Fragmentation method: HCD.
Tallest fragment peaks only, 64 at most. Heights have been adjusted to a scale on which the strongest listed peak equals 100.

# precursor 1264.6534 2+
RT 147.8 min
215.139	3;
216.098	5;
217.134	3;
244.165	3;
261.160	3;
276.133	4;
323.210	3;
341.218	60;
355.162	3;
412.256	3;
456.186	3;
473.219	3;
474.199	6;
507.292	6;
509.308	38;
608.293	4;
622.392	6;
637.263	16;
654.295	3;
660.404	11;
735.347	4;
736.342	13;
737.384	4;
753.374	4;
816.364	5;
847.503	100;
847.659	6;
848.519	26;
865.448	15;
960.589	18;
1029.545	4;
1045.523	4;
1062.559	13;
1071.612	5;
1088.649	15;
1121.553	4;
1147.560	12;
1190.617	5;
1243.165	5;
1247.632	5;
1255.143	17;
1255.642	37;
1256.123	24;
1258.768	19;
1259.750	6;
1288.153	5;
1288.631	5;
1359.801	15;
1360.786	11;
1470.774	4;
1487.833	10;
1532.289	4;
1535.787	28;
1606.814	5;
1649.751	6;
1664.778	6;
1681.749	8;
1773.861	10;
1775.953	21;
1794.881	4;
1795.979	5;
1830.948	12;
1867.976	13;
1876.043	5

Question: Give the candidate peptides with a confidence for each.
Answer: QFSQYVC[Carbamidomethyl]QQTGLQIPQLPAPPK
Confidence: 99%

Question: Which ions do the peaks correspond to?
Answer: 216.098: internal-SQ, 244.165: y2, 276.133: b2, 323.210: y3-H2O, 341.218: y3, 412.256: y4, 473.219: b4-H2O, 474.199: b4-NH3, 507.292: internal-PQLPA, 509.308: y5, 622.392: y6, 637.263: b5-NH3, 654.295: b5, 735.347: b6-H2O, 847.503: y8, 960.589: y9, 1071.612: y10-NH3, 1088.649: y10, 1255.642: prec-H2O++, 1359.801: y13, 1664.778: b14-NH3, 1775.953: y16